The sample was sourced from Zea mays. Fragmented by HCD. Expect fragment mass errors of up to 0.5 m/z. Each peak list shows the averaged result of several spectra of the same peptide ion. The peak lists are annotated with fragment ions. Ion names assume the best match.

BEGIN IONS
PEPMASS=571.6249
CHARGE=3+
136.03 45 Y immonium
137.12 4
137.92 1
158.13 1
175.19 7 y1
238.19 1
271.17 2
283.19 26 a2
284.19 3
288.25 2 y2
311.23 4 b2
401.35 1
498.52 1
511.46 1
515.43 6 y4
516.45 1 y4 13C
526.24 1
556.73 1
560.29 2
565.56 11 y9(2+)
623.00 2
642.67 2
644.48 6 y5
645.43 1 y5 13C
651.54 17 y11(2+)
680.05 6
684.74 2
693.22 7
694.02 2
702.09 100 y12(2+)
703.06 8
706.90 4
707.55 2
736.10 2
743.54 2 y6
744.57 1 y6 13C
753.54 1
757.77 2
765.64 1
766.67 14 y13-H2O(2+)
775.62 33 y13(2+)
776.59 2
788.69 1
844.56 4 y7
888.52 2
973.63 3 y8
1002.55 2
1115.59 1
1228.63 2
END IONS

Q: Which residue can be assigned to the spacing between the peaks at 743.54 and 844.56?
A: The step is 101.02; threonine (T) has residue mass 101.05 and matches it.

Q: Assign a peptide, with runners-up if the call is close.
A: YFTGDRETVENILR
Match confidence: confident, 99%

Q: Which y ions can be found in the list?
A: y1, y2, y4, y5, y6, y7, y8, y9, y11, y12 and y13.

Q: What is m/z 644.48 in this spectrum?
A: The signal at m/z 644.48 corresponds to y5, namely the last 5 residues (ENILR), charge 1+.